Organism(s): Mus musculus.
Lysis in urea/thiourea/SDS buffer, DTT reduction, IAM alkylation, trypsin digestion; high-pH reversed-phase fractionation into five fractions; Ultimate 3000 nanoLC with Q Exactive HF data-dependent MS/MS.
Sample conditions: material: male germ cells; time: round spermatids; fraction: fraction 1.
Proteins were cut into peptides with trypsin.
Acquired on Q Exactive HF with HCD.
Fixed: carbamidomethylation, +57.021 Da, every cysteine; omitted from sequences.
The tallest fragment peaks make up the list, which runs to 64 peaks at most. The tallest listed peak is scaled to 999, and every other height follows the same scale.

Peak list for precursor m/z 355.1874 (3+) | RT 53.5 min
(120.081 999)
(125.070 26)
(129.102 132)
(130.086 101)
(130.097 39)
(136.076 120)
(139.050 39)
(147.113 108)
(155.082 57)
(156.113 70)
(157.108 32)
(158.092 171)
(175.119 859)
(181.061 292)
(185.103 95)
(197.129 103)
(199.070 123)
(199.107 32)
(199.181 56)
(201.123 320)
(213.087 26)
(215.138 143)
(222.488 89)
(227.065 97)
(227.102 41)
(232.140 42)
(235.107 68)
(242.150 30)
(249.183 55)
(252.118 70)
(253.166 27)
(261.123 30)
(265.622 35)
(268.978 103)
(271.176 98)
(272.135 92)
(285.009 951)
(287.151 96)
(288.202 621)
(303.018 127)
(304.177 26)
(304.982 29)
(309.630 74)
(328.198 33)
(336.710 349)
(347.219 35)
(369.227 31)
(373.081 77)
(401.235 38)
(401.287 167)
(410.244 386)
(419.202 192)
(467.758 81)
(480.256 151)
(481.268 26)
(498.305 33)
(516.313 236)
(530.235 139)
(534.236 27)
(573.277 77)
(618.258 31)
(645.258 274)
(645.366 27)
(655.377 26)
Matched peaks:
m/z 175.12: y1+
m/z 288.20: y2+
m/z 401.29: y3+
m/z 516.31: y4+
m/z 336.71: y5++
m/z 410.24: y6++
m/z 467.76: y7++
m/z 157.11: y1-H2O+
m/z 158.09: y1-NH3+
m/z 271.18: y2-NH3+
m/z 498.31: y4-H2O+
m/z 328.20: y5-NH3++
m/z 401.24: y6-H2O++
m/z 227.07: b2-H2O+
m/z 530.24: b4-H2O+
m/z 265.62: b4-H2O++
m/z 645.26: b5-H2O+
m/z 272.14: internal RD
m/z 304.18: internal FR
m/z 419.20: internal DFR
m/z 120.08: Imm-F
Proposed sequence: EDFRDLIR
ID confidence: confident, 99%
Modifications: none; Bonds covered: 7 of 7; From protein: NEDD8-activating enzyme E1 regulatory subunit (Nae1, Q8VBW6); Location: 241-248; Stretches of unproven order: none